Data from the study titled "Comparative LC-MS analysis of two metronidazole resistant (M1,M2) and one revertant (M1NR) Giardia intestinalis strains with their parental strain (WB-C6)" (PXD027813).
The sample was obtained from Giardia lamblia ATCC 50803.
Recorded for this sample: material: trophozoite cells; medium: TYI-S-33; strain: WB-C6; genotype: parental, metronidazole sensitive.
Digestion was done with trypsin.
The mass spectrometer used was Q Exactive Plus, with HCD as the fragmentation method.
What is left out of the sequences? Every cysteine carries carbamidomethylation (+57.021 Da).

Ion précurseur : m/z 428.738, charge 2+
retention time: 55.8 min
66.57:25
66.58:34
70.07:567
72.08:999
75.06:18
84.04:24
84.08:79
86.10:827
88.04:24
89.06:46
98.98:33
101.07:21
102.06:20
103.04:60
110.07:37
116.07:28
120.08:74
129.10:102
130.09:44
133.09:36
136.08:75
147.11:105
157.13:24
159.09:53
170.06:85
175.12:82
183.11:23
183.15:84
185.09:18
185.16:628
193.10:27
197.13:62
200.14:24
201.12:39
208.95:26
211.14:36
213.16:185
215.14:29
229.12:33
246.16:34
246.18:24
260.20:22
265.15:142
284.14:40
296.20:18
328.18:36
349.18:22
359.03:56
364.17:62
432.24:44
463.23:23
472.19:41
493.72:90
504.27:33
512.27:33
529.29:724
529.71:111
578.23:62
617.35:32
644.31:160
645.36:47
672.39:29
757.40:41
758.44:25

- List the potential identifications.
  VLDPWAR (prob. 99%)

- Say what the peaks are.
  72.08 -> Imm-V, 86.10 -> Imm-L/I, 529.29 -> y4, 185.16 -> a2, 70.07 -> Imm-P, 213.16 -> b2, 644.31 -> y5, 265.15 -> y4(2+), 175.12 -> y1, 159.09 -> Imm-W, 432.24 -> y3, 757.40 -> y6, 284.14 -> internal PW, 201.12 -> internal LD-CO, 328.18 -> b3, 246.16 -> y2, 229.12 -> internal LD, 512.27 -> y4-NH3, 88.04 -> Imm-D